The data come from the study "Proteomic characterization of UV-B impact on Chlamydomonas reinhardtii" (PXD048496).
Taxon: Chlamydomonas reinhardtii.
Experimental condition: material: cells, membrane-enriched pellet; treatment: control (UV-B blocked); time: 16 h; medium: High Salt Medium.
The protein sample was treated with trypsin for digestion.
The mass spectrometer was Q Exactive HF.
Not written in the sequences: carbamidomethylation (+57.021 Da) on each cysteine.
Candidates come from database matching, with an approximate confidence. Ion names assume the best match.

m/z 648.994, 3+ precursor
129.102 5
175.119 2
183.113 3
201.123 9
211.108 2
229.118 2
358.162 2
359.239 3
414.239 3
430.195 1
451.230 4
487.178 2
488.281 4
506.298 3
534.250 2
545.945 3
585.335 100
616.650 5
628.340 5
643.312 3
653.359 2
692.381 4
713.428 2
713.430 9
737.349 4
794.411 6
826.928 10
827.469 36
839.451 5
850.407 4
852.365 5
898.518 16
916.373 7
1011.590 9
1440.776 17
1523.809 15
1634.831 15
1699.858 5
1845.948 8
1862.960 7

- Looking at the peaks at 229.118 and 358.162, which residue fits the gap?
  Here the gap is 129.044, a match for glutamate (E) with its residue mass of 129.043.

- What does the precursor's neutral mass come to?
  The m/z less the proton mass (1.00728), all multiplied by 3, is 1943.960 Da.

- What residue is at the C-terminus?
  R, arginine.

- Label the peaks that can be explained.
  175.119 (y(1)) | 359.239 (y(3)) | 488.281 (y(4)) | 585.335 (y(5)) | 713.430 (y(6)) | 827.469 (y(7)) | 414.239 (y(7)++) | 898.518 (y(8)) | 1011.590 (y(9)) | 506.298 (y(9)++) | 628.340 (y(11)++) | 692.381 (y(12)++) | 1440.776 (y(13)) | 794.411 (y(14)++) | 229.118 (b(2)) | 358.162 (b(3)) | 1523.809 (y(14)-CH4SO) | 211.108 (b(2)-H2O) | 487.178 (b(4)-H2O) | 916.373 (b(8)-H2O) | 201.123 (a(2)) | 643.312 (precursor-NH3+++) | 430.195 (GKED internal)

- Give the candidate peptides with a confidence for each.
  EVEM[Oxidation]GKEDLANKPEAIR
ID confidence: near certain, 99%

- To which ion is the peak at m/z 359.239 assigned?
  The ion at m/z 359.239 is y(3), corresponding to the last 3 residues (AIR), charge 1+.